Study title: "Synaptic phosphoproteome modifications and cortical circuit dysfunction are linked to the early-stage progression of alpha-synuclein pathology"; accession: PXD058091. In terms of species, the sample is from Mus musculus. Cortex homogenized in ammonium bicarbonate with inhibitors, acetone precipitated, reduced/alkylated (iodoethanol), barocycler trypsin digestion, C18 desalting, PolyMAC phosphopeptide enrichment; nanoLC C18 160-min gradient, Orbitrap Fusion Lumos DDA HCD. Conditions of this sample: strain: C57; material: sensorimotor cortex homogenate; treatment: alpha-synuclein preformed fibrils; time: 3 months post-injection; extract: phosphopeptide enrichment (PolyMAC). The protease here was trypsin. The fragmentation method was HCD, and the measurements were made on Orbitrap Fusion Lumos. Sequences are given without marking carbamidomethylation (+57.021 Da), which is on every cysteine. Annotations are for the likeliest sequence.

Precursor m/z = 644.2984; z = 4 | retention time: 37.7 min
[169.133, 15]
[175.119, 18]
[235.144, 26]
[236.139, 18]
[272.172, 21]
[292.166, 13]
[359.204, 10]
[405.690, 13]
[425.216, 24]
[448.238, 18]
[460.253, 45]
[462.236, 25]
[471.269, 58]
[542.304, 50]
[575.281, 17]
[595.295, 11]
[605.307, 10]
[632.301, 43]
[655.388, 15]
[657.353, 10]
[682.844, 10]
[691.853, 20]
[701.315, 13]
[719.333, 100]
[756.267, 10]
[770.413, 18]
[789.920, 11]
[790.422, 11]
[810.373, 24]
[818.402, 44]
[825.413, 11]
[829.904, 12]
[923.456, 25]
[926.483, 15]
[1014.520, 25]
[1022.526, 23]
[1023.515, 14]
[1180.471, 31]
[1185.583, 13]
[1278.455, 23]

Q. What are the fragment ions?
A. y1 = 175.119; y2 = 272.172; y3 = 359.204; b8(2+) = 405.690; y4 = 460.253; b9(2+) = 462.236; y5 = 575.281; y6 = 632.301; y7-18 = 701.315; y7 = 719.333; b8 = 810.373; y8 = 818.402; b15-98(2+) = 829.904; b9 = 923.456; y10 = 1014.520; b10 = 1022.526

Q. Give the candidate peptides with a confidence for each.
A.
- AKTDHGAEIVY(+79.97)KS(+79.97)PVVSGDTSPR (near certain, 98%)

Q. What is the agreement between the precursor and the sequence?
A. The expected m/z is 644.2964, making the error +3.1 ppm.

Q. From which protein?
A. Microtubule-associated protein tau (Mapt, P10637), residues 676 to 698.

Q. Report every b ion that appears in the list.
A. b8, b9 and b10.

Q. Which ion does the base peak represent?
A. The identity of the m/z 719.333 peak is y7: the last 7 residues (SGDTSPR), charge 1+.